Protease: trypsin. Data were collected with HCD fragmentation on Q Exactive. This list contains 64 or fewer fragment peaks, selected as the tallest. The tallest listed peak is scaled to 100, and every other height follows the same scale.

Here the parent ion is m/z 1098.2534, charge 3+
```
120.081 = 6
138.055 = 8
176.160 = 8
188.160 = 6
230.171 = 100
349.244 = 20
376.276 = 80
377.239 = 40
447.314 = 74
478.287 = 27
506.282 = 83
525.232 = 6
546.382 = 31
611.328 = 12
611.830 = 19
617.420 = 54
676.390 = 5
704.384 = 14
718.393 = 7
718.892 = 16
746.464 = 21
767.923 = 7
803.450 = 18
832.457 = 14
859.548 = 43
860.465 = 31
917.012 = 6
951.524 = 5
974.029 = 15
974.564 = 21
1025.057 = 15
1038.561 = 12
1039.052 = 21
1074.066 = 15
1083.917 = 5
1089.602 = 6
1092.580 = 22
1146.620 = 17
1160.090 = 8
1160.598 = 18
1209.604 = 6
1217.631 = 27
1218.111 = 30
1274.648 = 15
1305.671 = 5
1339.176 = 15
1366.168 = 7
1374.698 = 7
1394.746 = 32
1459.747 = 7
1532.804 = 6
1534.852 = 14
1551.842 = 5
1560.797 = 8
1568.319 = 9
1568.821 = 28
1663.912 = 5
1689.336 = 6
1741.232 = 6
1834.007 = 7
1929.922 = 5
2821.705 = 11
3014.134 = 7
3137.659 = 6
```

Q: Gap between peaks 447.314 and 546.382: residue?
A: That is a gap of 99.068, so it matches valine (V) (residue mass 99.068).

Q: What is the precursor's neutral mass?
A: 3291.738 Da, from (m/z − 1.00728) × 3.

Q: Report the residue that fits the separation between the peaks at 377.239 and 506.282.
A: Observed difference: 129.043. Matching residue: glutamate (E). Residue mass: 129.043.

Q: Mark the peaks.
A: 376.276: y1 +K(tmt) | 447.314: y2 +A | 546.382: y3 +V | 617.420: y4 +A | 746.464: y5 +E | 859.548: y6 +L | 974.564: y7 +D | 1089.602: y8 +D | 1146.620: y9 +G | 377.239: b1 +(tmt)-F | 506.282: b2 +E | 704.384: b4 +PT | 803.450: b5 +V | 611.328: b8++ +FRD | 718.393: b10++ +TL | 1534.852: b11 +V | 767.923: b11++ | 860.465: b13++ +QG | 917.012: b14++ +L | 974.029: b15++ +N | 1038.561: b16++ +E | 1074.066: b17++ +A | 1160.090: b19++ +GD | 1305.671: b9-NH3 | 349.244: a1 | 478.287: a2 | 676.390: a4 | 1092.580: parent-NH3+++ | 120.081: F immonium | 230.171: intact tag | 1160.598: b19++ isotope

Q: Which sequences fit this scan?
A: (tmt)-FEPTVFRDTLVQGLNEAGDDLEAVAK(tmt)
Assignment confidence: 99%